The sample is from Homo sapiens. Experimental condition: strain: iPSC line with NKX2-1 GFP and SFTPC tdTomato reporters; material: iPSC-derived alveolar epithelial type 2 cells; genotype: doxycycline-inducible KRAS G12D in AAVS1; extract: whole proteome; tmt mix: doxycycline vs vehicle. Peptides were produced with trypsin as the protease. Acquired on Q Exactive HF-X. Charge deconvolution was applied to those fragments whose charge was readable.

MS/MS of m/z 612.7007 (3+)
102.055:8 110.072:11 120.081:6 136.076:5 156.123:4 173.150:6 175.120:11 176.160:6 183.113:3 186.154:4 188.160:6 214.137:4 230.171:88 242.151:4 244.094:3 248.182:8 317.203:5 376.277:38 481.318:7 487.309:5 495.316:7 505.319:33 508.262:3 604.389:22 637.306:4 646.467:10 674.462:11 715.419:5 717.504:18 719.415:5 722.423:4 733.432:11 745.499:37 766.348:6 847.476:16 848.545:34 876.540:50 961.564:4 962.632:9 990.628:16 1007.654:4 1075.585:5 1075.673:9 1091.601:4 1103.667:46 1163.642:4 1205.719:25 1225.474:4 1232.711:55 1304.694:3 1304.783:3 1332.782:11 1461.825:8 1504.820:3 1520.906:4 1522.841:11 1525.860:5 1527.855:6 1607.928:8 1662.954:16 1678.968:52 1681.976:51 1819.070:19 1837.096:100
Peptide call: [TMT6plex]-SK[TMT6plex]AMLNEVEK[TMT6plex]
Estimated probability: 99%
Modified residues: a TMT 6/10/11-plex tag on the N-terminus, a TMT 6/10/11-plex tag on K2 and a TMT 6/10/11-plex tag on K10 | Calculated monoisotopic mass: 1835.0795 Da | Error: +0.4 ppm | Backbone bonds with an ion: 9 of 9 | Protein match: Microtubule-actin cross-linking factor 1, isoforms 1/2/3/4/5 (MACF1, Q9UPN3) | Protein's organism: Homo sapiens | Observed mass: 1835.080 Da
Peak assignments: y1 (376.28); y2 (505.32); y3 (604.39); y4 (733.43); y5 (847.48); y7 (1091.60); b1 (317.20); b2 (674.46); b3 (745.50); b4 (876.54); b5^2 (495.32); b6 (1103.67); b7 (1232.71); y2-H2O (487.31); y4-H2O (715.42); a2 (646.47); a3 (717.50); a4 (848.55); a6 (1075.67); immonium E (102.06); intact tag (230.17)